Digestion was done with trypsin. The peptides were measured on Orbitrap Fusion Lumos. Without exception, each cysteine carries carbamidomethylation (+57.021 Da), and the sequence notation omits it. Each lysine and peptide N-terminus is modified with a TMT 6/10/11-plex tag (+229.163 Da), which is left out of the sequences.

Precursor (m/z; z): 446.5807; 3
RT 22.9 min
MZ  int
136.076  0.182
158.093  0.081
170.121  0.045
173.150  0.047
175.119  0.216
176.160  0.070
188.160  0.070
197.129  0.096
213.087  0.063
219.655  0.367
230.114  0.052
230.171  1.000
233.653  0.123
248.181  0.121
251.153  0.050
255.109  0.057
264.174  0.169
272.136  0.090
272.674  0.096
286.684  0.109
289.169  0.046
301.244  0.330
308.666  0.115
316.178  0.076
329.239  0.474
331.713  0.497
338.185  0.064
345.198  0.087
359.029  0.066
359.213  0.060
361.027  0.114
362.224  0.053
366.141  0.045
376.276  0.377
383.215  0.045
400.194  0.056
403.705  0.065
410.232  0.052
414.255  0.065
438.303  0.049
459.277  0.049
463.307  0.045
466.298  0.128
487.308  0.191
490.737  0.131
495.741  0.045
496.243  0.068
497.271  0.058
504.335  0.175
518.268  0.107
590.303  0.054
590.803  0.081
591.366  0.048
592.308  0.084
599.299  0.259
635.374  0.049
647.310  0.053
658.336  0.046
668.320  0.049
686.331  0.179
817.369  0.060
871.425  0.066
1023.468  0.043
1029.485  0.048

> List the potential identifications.
#1 DRDSMQK	secure

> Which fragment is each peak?
230.17	cleaved tag
251.15	b2²⁺
308.67	b3²⁺
345.20	b1
376.28	y1
487.31	y2-NH3
497.27	y6²⁺
504.34	y2
599.30	b3-NH3
635.37	y3
686.33	b4-NH3
817.37	b5-NH3